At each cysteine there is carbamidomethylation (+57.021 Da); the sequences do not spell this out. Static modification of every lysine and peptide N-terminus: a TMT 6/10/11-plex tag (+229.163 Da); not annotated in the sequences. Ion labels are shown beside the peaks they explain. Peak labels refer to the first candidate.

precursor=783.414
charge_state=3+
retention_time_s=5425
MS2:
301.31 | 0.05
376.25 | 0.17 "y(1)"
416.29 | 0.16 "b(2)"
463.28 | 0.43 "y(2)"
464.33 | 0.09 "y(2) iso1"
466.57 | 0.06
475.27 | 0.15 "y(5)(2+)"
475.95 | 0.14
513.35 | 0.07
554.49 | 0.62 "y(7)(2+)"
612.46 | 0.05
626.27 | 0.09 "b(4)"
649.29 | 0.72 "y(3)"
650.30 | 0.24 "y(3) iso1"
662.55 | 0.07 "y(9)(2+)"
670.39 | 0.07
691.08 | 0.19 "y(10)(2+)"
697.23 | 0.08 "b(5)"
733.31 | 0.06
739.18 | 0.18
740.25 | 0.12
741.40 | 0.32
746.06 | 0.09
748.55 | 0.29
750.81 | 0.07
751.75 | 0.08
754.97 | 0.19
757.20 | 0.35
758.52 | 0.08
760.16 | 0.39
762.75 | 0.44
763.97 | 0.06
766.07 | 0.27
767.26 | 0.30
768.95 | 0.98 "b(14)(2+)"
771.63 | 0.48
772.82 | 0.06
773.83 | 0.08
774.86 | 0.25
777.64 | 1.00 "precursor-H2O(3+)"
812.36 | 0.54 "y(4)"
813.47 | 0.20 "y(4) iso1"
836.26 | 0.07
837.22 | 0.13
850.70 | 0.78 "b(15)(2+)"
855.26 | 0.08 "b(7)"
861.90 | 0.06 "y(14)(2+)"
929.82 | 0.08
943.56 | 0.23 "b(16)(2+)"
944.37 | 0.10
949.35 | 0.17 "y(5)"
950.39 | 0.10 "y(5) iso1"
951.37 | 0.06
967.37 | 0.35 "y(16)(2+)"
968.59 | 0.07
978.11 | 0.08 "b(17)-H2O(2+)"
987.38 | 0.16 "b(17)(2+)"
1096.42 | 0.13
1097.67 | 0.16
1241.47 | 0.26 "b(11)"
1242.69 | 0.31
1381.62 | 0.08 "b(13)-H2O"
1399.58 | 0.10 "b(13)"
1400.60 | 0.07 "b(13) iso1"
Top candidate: GEPIAASLGTDGTHYWSK
Estimated probability: 0.99
Competing matches: nothing close
Modifications: only the fixed ones
Elemental formula: C100[13C]8H164N24[15N]2O32
Calculated mass: 2347.2214 Da
Backbone bonds with an ion: 12 of 17
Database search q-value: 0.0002
Taxon: Mus musculus
Cleavage: one end was not made by the enzyme
Order not fixed by the main ion series: G1-E2, P3-I4, A6-S7, T10-D11, G12-T13

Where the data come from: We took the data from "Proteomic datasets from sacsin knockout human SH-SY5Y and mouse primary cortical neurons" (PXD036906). The sample was sourced from Mus musculus. Peptides were produced with trypsin as the protease. Fragmentation was done with CID. Fragment tolerance: 0.5 m/z.